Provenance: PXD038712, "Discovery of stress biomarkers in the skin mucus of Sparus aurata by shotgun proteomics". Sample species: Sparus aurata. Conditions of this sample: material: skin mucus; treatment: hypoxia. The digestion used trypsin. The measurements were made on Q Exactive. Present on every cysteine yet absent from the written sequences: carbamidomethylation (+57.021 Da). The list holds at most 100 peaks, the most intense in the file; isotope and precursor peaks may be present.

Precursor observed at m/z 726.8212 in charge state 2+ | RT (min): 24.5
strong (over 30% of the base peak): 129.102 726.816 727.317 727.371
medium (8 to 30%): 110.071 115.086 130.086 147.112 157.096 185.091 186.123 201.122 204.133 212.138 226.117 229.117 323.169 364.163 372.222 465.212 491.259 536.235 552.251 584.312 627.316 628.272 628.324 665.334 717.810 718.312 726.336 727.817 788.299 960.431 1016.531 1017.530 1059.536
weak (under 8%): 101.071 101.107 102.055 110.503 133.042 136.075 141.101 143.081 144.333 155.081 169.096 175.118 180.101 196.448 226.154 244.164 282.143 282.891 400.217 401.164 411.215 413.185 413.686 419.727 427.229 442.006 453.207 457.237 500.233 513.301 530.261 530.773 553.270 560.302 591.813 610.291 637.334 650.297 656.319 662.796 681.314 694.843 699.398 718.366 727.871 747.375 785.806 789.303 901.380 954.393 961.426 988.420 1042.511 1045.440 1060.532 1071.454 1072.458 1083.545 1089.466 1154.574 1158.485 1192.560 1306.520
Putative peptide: EREHLCYTCGK - near certain, 98%
Modifications: only the fixed ones
Elemental formula: C59H93N19O20S2
Precursor mass error: -0.5 ppm
Matched intensity: 50%
Bond coverage: 7 of 10
Species: Sparus aurata
Stretches of unproven order: E1-H4
Labelled peaks: 101.11 immonium K; 102.06 a1; 110.07 immonium H; 129.10 y1-H2O; 130.09 y1-NH3; 133.04 immonium C(cam); 136.08 immonium Y; 147.11 y1; 186.12 y2-H2O; 204.13 y2; 364.16 y3; 413.19 b6 2+; 413.69 b6 2+ M+1; 465.21 y4; 536.24 b8-H2O 2+; 552.25 b4; 628.27 y5; 637.33 a5; 665.33 b5; 717.81 p-H2O 2+; 718.31 p-H2O 2+ M+1; 726.82 p 2+; 727.32 p 2+ M+1; 727.82 p 2+ M+2; 788.30 y6; 789.30 y6 M+1; 901.38 y7; 960.43 a7; 988.42 b7; 1071.45 b8-H2O; 1072.46 b8-H2O M+1; 1089.47 b8; 1306.52 b10